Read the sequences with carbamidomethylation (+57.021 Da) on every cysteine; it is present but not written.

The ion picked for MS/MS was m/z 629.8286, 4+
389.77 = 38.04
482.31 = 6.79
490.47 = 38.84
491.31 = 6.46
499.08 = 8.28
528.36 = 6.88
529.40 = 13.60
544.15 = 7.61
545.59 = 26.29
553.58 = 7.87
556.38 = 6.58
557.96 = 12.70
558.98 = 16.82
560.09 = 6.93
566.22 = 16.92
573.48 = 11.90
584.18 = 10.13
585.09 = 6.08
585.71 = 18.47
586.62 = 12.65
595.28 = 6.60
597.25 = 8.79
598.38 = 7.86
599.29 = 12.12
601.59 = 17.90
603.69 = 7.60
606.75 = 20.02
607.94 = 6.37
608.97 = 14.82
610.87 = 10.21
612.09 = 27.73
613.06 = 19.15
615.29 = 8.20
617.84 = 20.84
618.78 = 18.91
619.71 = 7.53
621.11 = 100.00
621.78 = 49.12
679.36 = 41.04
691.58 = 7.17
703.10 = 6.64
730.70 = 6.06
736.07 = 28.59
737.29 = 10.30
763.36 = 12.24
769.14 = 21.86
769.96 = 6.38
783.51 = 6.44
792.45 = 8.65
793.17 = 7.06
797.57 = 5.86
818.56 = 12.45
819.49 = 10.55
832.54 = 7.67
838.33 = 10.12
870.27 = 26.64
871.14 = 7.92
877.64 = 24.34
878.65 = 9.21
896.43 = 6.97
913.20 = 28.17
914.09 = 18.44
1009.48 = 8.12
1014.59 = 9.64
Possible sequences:
1. NPVGNPLAGIDPHEIVDTRPYNK (95%)
Elemental formula: C111H174N32O35; Theoretical neutral mass: 2515.2819 Da; From protein: Ferredoxin--nitrite reductase, chloroplastic (KP509_19G051000, A0A8T2SM98); Residues: 252-274; Organism: Ceratopteris richardii; Neutral mass: 2515.285 Da
Fragment annotation: 389.77 -> y6^2+; 482.31 -> b5; 490.47 -> y12^3+; 573.48 -> b12^2+; 617.84 -> y10^2+; 679.36 -> y18^3+; 792.45 -> y13^2+ or a9; 870.27 -> b17^2+; 877.64 -> y15^2+; 913.20 -> y16^2+

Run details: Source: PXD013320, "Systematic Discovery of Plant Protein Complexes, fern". Organism of origin: Ceratopteris richardii. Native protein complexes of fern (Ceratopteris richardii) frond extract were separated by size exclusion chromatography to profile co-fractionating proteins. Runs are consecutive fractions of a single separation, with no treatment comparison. Digest: trypsin. Note that the instrument was Orbitrap Fusion. Fragment tolerance: 0.5 m/z.